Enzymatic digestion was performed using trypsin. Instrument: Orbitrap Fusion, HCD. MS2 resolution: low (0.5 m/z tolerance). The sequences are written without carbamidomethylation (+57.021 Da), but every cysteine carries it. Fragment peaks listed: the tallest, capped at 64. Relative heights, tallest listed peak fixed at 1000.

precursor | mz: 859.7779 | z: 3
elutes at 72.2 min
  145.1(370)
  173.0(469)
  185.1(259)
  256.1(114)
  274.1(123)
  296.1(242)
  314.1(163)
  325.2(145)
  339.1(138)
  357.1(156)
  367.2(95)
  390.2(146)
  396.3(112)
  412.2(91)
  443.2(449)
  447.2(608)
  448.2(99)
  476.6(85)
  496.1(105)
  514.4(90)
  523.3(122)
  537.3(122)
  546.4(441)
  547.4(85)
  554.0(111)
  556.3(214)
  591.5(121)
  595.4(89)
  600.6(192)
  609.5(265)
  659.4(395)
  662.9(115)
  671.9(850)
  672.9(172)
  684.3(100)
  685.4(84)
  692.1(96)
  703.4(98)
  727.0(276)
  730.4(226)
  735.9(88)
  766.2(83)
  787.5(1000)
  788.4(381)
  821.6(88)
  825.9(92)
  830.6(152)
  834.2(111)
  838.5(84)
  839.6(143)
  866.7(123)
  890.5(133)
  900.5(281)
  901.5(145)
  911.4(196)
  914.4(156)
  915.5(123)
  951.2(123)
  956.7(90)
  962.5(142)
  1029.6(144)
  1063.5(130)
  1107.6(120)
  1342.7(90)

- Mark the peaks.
  390.2 -> y3 +NEK, 447.2 -> y4 +G, 546.4 -> y5 +V, 659.4 -> y6 +I, 730.4 -> y7 +A, 787.5 -> y8 +G, 900.5 -> y9 +L, 1029.6 -> y10 +E, 1342.7 -> y13 +PSE, 671.9 -> y13^2, 735.9 -> y14^2 +Q, 834.2 -> y16^2 +PV, 173.0 -> b2 +TA, 274.1 -> b3 +T, 703.4 -> b8, 911.4 -> b10 +HA, 1107.6 -> b12 +PV, 839.6 -> b17^2, 256.1 -> b3-18, 609.5 -> b13-18^2, 830.6 -> b17-18^2, 951.2 -> b20-18^2, 145.1 -> a2, 448.2 -> y4+i, 547.4 -> y5+i, 788.4 -> y8+i, 901.5 -> y9+i

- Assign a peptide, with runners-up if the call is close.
  1. TATTGTGIHAPVQPSEELGAIVGNEK (0.99)

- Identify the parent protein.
  DM2 domain-containing protein (HKX05_07450, A0A147JBK9, Sphingomonas sanguinis), residues 3 to 28.

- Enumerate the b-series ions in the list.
  b2, b3, b8, b10, b12 and b17.

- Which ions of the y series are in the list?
  y3, y4, y5, y6, y7, y8, y9, y10, y13, y14 and y16.

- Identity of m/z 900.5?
  At m/z 900.5 the ion is y9, which denotes the last 9 residues (LGAIVGNEK), charge 1+.